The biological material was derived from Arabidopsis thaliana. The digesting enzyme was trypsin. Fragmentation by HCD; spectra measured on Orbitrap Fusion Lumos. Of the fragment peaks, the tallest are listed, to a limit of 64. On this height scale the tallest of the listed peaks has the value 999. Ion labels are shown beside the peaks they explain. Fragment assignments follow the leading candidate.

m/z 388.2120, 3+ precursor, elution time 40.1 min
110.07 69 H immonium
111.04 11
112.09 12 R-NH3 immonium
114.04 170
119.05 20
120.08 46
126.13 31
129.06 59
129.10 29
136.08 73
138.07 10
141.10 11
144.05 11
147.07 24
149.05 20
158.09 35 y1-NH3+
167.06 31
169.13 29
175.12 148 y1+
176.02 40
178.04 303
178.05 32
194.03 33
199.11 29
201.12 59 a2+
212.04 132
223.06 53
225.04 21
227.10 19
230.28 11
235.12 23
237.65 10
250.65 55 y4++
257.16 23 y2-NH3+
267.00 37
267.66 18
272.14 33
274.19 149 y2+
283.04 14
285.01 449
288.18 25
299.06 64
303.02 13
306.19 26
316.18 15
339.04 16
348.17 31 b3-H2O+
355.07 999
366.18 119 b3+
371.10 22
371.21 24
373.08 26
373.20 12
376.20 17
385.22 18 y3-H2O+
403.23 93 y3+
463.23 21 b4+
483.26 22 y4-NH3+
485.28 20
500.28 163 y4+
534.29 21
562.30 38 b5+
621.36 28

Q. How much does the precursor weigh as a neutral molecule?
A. 1161.614 Da. Working: subtract the proton mass 1.00728 from the m/z, then multiply by 3.

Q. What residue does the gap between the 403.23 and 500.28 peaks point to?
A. The gap is 97.05, which matches proline (P), residue mass 97.05.

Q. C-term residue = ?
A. Arginine, written R.

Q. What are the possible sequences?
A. DIHPVTPEVR (very strong)